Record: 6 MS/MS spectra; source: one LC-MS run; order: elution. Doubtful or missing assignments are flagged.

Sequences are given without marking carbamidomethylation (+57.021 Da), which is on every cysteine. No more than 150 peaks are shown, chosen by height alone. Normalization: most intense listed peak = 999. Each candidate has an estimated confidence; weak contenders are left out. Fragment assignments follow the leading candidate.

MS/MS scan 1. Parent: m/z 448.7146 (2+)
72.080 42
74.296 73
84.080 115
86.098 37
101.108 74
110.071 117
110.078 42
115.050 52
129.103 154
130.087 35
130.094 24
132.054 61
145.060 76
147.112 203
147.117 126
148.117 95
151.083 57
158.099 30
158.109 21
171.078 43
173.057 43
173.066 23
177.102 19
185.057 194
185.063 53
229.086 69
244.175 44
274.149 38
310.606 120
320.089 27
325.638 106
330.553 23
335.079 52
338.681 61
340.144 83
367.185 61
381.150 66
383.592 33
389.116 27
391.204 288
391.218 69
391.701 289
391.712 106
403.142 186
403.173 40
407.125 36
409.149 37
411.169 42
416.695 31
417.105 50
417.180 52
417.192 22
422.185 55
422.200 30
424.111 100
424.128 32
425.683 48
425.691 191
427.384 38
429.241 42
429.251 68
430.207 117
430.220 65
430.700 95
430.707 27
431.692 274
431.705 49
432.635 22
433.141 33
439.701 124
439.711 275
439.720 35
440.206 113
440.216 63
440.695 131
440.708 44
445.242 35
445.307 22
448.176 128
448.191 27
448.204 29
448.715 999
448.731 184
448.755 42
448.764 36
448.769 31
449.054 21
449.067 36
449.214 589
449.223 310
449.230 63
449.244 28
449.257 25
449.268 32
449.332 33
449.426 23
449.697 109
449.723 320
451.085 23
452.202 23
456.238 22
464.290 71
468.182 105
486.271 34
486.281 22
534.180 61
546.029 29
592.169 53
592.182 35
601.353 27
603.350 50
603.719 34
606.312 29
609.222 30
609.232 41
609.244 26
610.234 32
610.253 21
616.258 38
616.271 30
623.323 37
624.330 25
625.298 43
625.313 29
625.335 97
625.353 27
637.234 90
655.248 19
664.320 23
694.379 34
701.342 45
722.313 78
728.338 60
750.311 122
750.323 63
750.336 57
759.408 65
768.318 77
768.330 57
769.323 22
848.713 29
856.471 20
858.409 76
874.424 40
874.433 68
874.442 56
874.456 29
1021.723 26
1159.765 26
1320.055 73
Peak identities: none made
Candidate: no confident match

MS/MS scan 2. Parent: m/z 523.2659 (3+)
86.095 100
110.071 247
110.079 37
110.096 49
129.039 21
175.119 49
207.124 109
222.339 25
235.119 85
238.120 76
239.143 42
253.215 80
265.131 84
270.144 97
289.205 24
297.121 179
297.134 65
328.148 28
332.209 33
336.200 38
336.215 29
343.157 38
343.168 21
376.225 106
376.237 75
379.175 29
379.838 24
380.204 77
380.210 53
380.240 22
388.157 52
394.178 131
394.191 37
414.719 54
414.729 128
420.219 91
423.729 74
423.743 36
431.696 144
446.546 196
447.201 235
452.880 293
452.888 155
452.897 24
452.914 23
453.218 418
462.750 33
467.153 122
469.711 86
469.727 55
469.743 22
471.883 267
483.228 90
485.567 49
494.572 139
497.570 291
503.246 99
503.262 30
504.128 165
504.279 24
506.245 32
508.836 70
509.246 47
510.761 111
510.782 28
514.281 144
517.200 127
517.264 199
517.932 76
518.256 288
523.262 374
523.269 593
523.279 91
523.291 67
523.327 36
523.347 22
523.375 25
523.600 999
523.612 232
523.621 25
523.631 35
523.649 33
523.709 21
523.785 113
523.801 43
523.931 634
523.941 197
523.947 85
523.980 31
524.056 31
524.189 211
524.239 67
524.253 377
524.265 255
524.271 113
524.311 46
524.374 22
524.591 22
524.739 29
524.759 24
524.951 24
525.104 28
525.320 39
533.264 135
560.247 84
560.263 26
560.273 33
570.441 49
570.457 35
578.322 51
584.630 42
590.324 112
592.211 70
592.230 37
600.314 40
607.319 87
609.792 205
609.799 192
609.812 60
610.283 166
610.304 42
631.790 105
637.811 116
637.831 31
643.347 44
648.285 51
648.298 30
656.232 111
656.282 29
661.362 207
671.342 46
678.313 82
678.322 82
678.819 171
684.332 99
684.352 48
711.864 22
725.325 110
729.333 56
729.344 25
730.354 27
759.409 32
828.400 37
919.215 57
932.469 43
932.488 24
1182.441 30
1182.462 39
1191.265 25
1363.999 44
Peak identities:
* 175.12 = y1 +R
* 504.28 = y4 +ETV
* 420.22 = y7++ +PHT
* 560.25 = y9++ +EE(na)
* 609.79 = y10++ +V
* 678.32 = y11++ +H
* 485.57 = y12+++ +V
* 578.32 = b5
* 729.34 = b6 +E(na)
* 332.21 = b3-H2O
* 517.26 = p-H2O+++
* 523.26 = p+++
* 86.10 = imm. L/I
* 110.07 = imm. H
Candidate: LVHVEEPHTETVR with a sodium ion in place of a proton (+21.982 Da) (unlocalised) 40%

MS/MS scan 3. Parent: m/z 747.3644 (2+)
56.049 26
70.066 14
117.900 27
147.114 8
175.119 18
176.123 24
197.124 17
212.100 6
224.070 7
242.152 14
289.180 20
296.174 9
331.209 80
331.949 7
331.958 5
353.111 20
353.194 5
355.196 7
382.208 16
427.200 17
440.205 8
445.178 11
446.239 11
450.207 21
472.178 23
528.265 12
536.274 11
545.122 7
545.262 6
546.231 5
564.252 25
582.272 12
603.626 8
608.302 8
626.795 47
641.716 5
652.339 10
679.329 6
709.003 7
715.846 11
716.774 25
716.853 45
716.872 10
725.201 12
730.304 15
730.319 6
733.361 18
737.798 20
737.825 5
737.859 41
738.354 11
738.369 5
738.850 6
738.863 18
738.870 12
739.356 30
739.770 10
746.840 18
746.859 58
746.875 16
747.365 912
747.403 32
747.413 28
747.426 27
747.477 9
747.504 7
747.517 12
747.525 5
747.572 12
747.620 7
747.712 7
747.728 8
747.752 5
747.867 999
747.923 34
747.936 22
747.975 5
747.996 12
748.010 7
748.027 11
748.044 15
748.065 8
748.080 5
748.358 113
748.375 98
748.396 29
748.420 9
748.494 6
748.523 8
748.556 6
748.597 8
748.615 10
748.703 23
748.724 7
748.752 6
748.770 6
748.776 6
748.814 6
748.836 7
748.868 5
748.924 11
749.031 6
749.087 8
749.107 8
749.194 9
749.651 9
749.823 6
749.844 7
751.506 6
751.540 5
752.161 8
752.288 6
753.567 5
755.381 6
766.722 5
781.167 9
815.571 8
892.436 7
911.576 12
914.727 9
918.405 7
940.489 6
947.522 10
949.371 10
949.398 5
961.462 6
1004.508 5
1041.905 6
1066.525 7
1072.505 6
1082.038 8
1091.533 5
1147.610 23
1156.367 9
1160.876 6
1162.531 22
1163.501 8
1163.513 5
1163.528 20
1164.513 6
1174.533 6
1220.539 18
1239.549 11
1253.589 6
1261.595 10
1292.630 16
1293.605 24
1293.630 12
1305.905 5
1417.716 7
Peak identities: none made
Candidate: none found

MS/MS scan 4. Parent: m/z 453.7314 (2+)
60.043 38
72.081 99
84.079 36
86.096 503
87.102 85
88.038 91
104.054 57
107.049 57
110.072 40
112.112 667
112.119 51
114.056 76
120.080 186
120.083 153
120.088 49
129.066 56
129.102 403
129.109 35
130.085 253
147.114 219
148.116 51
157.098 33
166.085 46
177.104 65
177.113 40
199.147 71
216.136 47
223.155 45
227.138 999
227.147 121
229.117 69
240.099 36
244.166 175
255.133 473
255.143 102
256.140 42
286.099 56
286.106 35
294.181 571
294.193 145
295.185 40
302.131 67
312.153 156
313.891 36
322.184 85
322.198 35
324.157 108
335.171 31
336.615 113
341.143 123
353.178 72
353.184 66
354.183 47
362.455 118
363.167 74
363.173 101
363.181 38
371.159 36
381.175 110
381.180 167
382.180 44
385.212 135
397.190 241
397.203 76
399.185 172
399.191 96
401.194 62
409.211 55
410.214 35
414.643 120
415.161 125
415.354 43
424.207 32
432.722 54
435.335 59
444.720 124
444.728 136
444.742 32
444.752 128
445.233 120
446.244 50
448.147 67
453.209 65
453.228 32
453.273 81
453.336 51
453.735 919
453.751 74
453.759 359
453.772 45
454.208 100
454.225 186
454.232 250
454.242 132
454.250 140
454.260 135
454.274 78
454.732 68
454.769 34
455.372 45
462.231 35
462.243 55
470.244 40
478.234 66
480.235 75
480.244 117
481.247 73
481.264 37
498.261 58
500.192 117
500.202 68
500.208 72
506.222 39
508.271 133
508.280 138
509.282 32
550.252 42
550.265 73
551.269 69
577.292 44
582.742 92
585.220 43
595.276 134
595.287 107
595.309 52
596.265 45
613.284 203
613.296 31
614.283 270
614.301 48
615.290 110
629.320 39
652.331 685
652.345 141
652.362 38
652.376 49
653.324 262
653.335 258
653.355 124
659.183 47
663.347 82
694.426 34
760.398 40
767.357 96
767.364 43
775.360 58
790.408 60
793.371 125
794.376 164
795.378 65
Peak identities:
* 147.11 = y1 +K
* 294.18 = y2 +F
* 409.21 = y3 +D
* 508.28 = y4 +V
* 595.31 = y5 +S
* 652.33 = y6 +G
* 767.36 = y7 +D
* 255.13 = b2 +(+26)-LD
* 312.15 = b3 +G
* 399.19 = b4 +S
* 498.26 = b5 +V
* 613.28 = b6 +D
* 129.10 = y1-H2O
* 130.09 = y1-NH3
* 577.29 = y5-H2O
* 381.18 = b4-H2O
* 480.24 = b5-H2O
* 595.28 = b6-H2O
* 112.11 = a1
* 227.14 = a2
* 444.73 = p-H2O++
* 453.74 = p++
* 72.08 = imm. V
* 86.10 = imm. L/I
* 88.04 = imm. D
* 120.08 = imm. F
* 148.12 = y1 M+1
* 256.14 = b2 M+1
* 295.19 = y2 M+1
* 382.18 = b4-H2O M+1
* 445.23 = p-H2O++ M+1
* 481.25 = b5-H2O M+1
* 509.28 = y4 M+1
Candidate: (+26)-LDGSVDFK 70%

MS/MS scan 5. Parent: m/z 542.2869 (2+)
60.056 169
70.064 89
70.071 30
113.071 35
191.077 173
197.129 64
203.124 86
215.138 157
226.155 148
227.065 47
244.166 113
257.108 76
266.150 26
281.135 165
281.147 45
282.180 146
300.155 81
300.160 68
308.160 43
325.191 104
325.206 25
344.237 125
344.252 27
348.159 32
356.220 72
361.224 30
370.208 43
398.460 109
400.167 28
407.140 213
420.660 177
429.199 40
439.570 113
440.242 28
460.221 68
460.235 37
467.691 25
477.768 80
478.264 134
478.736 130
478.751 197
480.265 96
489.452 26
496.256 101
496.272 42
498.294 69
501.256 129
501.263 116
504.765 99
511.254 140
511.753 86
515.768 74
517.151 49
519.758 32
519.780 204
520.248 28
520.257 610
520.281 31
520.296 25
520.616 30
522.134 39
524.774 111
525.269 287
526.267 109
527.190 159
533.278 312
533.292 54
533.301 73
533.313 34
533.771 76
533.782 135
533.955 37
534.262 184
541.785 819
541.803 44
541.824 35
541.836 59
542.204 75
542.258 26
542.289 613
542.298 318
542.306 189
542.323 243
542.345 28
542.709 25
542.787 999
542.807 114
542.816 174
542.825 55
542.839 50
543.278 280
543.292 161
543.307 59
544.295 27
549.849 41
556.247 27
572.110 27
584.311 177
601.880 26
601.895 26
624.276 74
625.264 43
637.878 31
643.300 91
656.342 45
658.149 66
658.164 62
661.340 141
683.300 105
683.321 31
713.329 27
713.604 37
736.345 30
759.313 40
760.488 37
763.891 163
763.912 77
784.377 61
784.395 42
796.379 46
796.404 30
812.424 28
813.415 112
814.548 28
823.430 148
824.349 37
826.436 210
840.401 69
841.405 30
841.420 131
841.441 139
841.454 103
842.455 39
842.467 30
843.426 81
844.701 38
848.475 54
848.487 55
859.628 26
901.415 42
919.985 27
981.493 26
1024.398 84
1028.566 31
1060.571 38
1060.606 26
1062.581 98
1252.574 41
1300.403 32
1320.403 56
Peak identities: none made
Candidate: unknown

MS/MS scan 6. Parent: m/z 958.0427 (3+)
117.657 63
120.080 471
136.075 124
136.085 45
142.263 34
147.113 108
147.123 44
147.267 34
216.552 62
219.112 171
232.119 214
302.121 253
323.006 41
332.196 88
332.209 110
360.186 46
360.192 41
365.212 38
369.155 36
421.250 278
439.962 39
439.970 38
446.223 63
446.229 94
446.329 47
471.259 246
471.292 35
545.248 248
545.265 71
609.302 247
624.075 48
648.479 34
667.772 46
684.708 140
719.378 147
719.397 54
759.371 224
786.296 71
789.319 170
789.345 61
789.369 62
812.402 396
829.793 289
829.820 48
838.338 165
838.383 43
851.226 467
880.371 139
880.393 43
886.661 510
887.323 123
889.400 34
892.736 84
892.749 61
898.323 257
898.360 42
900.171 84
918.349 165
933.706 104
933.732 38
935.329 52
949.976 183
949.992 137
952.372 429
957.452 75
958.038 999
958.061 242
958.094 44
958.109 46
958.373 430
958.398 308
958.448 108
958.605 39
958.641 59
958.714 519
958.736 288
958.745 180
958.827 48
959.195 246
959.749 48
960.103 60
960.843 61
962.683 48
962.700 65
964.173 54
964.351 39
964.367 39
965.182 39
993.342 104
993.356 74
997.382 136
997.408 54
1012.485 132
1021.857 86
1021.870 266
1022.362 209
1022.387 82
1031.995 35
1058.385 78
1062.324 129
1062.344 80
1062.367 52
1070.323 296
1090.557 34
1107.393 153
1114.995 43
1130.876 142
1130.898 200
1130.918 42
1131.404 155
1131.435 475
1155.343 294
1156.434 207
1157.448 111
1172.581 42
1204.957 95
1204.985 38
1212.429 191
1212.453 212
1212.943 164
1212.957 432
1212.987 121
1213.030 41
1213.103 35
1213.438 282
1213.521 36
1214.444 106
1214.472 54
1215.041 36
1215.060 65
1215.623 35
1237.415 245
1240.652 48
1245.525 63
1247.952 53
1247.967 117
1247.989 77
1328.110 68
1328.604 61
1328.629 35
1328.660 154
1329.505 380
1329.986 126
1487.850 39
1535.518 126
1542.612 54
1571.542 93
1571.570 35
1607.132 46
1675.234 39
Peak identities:
* 147.11 = y1 +K
* 446.22 = y4 +PSD
* 880.37 = y8
* 1237.42 = y11 +GFD(ca)
* 993.36 = y19++
* 1021.87 = y20++ +G
* 1130.92 = y22++ +FA
* 1212.45 = y23++ +Y
* 1247.97 = y24++ +A
* 1329.51 = y25++ +Y
* 759.37 = b6
* 898.32 = y17-H2O++
* 360.19 = b3-H2O
* 812.40 = b7-H2O
* 952.37 = p-NH3+++
* 120.08 = imm. F
* 136.08 = imm. Y
* 1212.96 = y23++ M+1
Candidate: LTYAYFAGGDAGDAFDGFDFGDDPSDK with a calcium ion in place of two protons (+37.947 Da); the site is not settled 40%

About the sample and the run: Organism(s): Homo sapiens. Serum digested with EasyPep kit; pooled serum depleted of HSA/immunoglobulin; reversed-phase AdvanceBio peptide mapping column, 0.1% formic acid/acetonitrile 51 min gradient; Agilent Q-TOF 6546, positive ESI, iterative MS/MS on pooled sample. Proteins were cut into peptides with trypsin. Fragmentation was carried out by CID.